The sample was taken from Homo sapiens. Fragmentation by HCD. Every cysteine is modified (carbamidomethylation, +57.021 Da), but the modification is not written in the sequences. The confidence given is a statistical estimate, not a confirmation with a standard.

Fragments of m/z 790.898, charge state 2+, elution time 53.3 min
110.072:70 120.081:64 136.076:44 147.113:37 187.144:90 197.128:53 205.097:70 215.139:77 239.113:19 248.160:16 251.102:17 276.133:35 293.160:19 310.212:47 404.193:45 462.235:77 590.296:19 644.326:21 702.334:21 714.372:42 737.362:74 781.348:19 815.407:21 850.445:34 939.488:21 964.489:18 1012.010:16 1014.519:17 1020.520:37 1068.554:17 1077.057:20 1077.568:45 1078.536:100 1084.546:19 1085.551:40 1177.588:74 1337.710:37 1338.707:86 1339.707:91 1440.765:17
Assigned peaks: 120.08 = F immonium | 147.11 = y1 | 205.10 = b2 | 276.13 = b3 | 404.19 = b4 | 462.24 = y3 | 590.30 = y4 | 644.33 = y10-H2O^2+ | 737.36 = y5 | 850.45 = y6 | 964.49 = y7 | 1078.54 = y8
First choice: FGAQVNNLFQWEK, probability 99%
Modified residues: none
Chemical formula: C74H105N19O20
Monoisotopic mass: 1579.7783 Da
Explained intensity: 35%
Cleavages seen: 10 of 12
Source protein: Protein FAM221B (FAM221B, A6H8Z2)
Position in protein: 226-238
Protein's organism: Homo sapiens
Neutral mass: 1579.781 Da
Residues the ladder does not order: F1-G2, W11-E12